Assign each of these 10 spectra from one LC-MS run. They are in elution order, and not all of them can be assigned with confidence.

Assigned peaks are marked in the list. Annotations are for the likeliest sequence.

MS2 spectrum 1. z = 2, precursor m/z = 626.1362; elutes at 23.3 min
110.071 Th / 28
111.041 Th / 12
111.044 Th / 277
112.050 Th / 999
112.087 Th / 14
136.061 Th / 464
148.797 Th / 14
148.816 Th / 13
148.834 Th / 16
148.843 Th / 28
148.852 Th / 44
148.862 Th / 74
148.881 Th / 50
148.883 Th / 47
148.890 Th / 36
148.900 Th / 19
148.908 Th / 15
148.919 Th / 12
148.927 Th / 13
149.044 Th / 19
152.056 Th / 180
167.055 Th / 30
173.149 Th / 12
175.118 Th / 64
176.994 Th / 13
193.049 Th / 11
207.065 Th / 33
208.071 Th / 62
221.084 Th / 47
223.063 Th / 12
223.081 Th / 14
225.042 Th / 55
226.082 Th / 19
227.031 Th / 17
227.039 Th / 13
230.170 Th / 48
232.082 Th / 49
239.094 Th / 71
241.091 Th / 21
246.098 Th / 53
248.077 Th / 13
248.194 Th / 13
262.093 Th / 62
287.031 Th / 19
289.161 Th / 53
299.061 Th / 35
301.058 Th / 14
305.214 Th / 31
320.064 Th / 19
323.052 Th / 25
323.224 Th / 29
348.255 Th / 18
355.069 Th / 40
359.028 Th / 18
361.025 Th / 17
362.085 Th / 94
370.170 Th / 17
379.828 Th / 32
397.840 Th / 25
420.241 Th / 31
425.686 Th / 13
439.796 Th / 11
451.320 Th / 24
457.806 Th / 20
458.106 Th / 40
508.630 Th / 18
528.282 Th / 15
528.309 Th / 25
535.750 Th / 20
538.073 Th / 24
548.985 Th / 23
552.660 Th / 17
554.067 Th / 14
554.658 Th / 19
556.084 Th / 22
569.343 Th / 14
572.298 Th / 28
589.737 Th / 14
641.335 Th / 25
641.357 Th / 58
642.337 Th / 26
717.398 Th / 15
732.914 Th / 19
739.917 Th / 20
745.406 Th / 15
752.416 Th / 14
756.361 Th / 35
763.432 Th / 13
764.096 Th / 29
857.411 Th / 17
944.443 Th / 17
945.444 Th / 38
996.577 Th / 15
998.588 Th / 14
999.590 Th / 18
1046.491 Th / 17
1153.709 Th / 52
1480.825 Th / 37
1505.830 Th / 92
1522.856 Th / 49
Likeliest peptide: no confident match

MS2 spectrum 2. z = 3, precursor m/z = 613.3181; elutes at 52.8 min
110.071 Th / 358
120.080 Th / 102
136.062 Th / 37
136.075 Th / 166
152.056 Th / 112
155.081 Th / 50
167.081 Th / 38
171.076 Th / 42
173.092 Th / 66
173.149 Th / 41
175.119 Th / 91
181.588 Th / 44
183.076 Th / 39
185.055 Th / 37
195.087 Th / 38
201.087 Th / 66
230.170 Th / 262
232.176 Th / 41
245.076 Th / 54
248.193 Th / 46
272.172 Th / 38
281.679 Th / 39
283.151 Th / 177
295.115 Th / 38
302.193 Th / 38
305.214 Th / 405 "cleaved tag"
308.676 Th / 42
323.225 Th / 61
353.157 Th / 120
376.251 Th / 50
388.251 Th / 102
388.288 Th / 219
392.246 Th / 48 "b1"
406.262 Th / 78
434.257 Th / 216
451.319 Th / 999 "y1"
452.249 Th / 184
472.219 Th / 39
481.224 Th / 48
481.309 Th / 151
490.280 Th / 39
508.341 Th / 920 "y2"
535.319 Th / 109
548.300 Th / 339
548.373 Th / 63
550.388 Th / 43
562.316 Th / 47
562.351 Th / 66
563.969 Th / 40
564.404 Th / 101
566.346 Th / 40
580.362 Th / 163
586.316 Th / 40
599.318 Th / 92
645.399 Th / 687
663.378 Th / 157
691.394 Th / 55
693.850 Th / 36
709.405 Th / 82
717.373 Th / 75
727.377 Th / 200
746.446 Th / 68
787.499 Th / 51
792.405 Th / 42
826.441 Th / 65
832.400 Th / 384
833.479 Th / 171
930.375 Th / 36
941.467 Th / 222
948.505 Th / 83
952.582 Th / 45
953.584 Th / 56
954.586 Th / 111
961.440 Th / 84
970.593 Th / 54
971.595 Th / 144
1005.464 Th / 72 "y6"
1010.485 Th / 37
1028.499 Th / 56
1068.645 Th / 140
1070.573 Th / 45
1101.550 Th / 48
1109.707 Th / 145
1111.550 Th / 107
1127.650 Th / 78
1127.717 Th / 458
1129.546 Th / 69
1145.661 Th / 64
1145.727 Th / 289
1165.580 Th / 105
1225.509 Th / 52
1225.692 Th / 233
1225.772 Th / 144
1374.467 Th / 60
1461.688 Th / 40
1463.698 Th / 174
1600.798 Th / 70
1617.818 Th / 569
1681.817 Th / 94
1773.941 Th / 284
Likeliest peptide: [TMTpro]-SRERTDNS[Phospho]GK[TMTpro], probability 20%; or [TMTpro]-SRERT[Phospho]DNSGK[TMTpro], probability 5%; or none of these, probability 75%
These differ only in where the modification sits.

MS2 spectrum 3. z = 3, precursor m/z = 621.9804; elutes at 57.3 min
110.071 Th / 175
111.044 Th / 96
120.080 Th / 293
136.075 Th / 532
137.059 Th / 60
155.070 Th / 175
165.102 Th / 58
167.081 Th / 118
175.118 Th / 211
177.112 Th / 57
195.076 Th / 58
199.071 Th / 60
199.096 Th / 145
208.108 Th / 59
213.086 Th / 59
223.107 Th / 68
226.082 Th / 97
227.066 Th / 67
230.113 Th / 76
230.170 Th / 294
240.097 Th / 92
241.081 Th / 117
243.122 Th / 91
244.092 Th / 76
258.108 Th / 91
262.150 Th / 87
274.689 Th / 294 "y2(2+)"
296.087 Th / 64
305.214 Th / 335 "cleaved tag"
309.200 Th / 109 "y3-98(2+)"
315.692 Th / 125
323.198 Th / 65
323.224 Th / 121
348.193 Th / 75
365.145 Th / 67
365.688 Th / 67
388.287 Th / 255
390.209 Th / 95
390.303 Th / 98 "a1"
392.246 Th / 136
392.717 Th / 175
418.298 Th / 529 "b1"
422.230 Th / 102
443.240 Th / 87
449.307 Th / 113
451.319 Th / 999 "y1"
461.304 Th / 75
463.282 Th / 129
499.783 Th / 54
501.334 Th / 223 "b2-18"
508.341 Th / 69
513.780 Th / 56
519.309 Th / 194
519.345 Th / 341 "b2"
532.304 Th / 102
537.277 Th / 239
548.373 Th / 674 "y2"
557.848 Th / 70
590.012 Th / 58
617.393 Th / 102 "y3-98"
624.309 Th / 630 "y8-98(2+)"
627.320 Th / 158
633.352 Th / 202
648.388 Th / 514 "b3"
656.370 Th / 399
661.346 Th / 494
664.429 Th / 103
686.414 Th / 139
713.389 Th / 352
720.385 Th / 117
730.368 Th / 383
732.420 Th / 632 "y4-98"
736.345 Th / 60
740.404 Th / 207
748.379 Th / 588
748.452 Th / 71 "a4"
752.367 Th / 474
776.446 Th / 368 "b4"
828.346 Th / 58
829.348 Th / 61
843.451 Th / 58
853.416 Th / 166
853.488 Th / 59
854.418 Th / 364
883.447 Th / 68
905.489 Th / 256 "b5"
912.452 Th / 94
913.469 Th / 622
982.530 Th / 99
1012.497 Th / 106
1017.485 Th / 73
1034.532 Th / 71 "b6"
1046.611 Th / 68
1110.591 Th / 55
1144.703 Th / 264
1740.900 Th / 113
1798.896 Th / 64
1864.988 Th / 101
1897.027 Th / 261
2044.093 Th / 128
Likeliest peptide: [TMTpro]-ITEQEEDS[Phospho]PK[TMTpro], probability 99%
Elemental formula: C64[13C]14H129N14[15N]4O31P; Bond coverage: 8 of 9

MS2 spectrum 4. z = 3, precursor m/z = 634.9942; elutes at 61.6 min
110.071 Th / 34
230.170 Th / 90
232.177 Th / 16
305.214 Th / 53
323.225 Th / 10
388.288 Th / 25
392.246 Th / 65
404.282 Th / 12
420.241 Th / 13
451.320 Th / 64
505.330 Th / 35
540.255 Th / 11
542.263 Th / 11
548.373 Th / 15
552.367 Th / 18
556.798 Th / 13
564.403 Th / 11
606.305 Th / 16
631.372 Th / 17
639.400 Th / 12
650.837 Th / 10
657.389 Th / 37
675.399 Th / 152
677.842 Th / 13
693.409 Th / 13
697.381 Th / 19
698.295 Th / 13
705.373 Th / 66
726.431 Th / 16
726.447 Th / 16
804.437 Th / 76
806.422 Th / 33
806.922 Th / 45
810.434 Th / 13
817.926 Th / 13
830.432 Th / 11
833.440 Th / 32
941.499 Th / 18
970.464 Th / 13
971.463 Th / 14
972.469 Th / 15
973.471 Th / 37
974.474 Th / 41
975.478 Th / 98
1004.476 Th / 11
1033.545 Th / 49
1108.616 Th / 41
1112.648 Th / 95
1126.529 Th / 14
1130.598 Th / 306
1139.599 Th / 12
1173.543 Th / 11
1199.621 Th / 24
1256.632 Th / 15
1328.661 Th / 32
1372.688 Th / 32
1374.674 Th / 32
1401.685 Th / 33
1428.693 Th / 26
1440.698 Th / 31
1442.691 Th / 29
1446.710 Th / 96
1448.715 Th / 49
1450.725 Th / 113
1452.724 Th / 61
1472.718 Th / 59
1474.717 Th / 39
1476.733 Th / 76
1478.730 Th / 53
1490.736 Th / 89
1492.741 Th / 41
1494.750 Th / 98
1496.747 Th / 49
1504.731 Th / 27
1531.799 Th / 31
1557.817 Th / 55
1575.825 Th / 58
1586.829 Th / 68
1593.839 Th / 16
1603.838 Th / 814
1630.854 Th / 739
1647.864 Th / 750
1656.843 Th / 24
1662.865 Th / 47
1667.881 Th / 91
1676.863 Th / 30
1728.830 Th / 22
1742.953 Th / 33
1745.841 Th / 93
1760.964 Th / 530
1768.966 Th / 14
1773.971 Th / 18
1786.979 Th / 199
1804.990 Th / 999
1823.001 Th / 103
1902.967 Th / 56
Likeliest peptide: unassigned

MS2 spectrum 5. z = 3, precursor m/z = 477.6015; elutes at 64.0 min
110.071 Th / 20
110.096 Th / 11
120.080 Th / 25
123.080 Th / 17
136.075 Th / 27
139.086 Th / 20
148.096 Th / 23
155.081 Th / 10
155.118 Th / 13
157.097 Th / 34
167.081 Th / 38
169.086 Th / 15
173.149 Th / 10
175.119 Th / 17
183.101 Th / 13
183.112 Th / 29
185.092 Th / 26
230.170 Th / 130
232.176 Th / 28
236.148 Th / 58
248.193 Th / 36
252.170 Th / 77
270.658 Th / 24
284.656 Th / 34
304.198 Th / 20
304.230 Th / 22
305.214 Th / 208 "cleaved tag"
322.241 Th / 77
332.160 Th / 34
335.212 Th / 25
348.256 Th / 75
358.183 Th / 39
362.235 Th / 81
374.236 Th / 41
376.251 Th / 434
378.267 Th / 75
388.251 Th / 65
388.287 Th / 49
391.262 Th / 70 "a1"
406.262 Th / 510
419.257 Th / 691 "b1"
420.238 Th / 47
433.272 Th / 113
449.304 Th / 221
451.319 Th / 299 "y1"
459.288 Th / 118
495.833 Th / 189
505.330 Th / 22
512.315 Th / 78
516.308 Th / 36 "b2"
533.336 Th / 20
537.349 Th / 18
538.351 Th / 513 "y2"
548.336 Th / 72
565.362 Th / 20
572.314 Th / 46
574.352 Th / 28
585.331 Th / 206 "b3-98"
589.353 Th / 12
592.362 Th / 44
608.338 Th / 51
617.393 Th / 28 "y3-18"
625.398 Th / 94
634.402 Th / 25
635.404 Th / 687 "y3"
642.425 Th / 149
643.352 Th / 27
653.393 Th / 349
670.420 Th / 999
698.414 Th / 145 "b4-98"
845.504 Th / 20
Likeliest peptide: [TMTpro]-NPS[Phospho]LPSK[TMTpro], probability 95%
Elemental formula: C48[13C]14H106N11[15N]4O20P; Bond coverage: 5 of 6

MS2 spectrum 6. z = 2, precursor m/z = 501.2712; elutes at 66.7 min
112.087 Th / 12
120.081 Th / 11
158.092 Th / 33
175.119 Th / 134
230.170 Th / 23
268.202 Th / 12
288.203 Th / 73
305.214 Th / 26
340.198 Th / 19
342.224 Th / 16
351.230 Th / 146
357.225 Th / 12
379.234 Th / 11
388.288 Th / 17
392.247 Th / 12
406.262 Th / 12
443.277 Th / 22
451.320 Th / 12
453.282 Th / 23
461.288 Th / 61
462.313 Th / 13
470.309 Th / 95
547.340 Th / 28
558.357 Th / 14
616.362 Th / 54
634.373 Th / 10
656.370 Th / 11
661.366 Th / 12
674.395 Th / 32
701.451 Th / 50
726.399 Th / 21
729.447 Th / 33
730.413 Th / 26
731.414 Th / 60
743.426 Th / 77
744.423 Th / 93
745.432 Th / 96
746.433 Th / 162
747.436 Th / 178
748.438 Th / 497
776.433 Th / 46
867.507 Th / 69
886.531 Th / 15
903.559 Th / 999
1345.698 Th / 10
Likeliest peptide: no peptide assigned

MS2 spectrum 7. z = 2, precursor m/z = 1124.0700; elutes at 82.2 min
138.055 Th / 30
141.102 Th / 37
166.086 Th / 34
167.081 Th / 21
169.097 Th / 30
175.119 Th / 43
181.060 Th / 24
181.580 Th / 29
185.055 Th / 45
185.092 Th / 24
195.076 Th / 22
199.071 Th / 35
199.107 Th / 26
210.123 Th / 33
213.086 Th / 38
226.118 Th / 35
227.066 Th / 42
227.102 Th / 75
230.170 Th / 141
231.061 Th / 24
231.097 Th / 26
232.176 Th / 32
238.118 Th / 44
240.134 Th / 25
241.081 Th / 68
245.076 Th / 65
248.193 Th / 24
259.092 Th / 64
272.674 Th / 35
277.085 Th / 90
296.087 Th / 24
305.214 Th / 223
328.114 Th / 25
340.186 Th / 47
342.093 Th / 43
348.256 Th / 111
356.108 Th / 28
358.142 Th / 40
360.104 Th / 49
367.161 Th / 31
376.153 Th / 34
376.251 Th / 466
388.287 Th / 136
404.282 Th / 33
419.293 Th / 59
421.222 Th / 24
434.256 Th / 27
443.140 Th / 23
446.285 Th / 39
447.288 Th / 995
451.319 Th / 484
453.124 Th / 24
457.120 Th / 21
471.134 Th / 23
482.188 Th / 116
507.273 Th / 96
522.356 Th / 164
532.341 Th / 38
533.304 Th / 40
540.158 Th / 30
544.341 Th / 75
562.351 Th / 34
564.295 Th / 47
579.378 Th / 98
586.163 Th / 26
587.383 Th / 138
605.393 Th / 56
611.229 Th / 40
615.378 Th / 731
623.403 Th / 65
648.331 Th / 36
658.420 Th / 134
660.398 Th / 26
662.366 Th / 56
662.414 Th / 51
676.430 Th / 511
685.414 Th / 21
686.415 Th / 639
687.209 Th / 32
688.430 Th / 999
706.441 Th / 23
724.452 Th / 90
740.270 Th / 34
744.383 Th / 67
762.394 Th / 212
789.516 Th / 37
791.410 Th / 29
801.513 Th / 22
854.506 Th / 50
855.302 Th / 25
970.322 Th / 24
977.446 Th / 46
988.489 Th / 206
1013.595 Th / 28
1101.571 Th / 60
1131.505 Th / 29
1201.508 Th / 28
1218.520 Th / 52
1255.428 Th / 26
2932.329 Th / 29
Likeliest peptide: no peptide assigned

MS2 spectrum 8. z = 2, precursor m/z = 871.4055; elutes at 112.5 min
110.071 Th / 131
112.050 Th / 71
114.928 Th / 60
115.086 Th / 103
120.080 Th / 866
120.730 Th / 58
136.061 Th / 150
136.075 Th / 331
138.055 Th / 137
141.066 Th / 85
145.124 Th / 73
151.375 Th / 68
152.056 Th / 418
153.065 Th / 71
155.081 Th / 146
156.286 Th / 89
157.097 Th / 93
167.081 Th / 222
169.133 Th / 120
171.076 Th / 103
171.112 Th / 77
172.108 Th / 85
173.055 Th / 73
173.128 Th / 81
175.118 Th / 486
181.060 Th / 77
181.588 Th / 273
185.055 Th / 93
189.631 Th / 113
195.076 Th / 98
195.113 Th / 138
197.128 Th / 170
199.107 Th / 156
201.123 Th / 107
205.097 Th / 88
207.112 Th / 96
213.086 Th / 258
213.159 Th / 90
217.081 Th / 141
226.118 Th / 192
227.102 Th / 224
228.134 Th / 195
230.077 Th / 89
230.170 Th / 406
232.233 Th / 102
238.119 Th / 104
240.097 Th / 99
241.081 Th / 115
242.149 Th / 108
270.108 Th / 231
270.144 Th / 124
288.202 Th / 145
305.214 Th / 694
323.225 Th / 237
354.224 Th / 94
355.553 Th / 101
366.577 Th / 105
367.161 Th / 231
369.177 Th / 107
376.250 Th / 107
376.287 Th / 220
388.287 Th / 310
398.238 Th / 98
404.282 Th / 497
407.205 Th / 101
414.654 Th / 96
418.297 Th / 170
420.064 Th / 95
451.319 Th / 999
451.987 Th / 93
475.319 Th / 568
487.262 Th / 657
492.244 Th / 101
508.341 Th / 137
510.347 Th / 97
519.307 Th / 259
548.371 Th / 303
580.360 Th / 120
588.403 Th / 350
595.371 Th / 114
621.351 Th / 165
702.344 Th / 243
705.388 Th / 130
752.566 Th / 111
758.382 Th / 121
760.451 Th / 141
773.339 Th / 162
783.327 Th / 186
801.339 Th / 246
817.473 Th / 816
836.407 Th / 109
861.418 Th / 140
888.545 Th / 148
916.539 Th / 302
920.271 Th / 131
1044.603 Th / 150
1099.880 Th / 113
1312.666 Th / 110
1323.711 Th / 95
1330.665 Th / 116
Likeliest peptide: none found

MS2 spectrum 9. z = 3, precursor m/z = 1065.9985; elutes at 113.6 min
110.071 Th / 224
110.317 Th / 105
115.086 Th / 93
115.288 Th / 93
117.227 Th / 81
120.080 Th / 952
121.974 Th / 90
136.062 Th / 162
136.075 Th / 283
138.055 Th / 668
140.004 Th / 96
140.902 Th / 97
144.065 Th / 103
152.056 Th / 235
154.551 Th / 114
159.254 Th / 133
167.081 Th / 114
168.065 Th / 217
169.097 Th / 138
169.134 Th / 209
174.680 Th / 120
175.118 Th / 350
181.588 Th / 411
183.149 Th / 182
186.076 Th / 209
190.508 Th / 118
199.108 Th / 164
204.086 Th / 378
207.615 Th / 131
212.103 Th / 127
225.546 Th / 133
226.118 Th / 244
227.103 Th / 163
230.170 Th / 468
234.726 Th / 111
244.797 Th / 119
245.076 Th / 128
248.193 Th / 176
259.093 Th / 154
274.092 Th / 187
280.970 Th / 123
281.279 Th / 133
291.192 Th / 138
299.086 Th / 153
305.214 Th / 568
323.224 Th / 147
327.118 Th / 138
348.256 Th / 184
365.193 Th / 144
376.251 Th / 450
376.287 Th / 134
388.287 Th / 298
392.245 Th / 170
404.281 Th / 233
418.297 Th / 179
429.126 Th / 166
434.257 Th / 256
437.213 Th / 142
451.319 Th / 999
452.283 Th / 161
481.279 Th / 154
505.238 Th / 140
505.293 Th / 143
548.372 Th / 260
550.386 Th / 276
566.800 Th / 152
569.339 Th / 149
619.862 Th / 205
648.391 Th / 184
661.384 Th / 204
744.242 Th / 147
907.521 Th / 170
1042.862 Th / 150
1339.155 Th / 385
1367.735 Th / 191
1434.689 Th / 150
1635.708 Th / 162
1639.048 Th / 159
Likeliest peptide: no confident match

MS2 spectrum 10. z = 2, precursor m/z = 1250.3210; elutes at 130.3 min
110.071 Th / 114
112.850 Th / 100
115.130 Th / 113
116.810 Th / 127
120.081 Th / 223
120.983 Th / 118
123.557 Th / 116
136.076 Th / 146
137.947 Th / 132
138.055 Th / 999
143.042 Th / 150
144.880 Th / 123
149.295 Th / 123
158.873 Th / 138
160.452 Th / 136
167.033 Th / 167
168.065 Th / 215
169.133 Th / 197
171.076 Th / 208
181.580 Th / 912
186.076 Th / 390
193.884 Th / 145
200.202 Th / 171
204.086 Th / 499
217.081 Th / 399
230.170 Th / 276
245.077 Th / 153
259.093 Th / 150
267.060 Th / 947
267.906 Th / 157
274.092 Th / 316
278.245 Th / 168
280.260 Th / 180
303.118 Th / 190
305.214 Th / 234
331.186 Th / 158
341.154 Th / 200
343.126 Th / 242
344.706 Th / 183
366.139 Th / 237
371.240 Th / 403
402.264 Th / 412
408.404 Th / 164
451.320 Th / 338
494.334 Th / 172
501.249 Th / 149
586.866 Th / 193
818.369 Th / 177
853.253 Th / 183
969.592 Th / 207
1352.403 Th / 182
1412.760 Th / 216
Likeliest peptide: unassigned

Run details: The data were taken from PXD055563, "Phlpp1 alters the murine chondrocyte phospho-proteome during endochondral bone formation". This one is from Mus musculus. Experimental condition: material: chondrocytes; extract: phosphopeptide enriched (Fe-NTA); fraction: 12. Proteolysis: trypsin. Measured on Orbitrap Fusion Lumos.